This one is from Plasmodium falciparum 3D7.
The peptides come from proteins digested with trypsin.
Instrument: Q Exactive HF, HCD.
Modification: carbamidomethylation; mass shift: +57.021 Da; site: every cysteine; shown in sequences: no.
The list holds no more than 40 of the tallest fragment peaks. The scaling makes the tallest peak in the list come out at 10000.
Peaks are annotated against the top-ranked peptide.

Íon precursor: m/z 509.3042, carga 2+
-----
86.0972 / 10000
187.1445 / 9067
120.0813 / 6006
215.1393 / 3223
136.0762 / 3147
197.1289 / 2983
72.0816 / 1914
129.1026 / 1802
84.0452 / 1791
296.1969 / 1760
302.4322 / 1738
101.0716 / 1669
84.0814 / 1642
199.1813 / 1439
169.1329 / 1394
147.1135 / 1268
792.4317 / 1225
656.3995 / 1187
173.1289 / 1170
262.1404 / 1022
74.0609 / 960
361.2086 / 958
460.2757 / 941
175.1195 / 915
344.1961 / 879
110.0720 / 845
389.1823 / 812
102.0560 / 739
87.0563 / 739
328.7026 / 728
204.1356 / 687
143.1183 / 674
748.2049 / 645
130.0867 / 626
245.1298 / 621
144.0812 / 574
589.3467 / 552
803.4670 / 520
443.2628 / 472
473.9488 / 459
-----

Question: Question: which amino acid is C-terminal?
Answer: Lysine, K.

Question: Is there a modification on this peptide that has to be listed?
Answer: Negative.

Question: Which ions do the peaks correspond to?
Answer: 86.0972 is imm(L/I), 187.1445 is a2, 120.0813 is imm(F), 215.1393 is b2, 197.1289 is b2-H2O, 72.0816 is imm(V), 129.1026 is y1-H2O, 296.1969 is internal PVV, 84.0814 is imm(K-NH3), 147.1135 is y1, 656.3995 is y6, 262.1404 is y2, 74.0609 is a1, 361.2086 is y3, 460.2757 is y4, 344.1961 is b3-H2O, 328.7026 is y6++, 130.0867 is y1-NH3, 245.1298 is internal FP, 803.4670 is y7, 443.2628 is internal FPVV

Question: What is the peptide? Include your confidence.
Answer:
1) TLFPVVVDK - confident, 99%

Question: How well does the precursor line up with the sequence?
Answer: Theory gives m/z 509.3026; the error is then +3.2 ppm.

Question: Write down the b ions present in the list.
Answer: b2.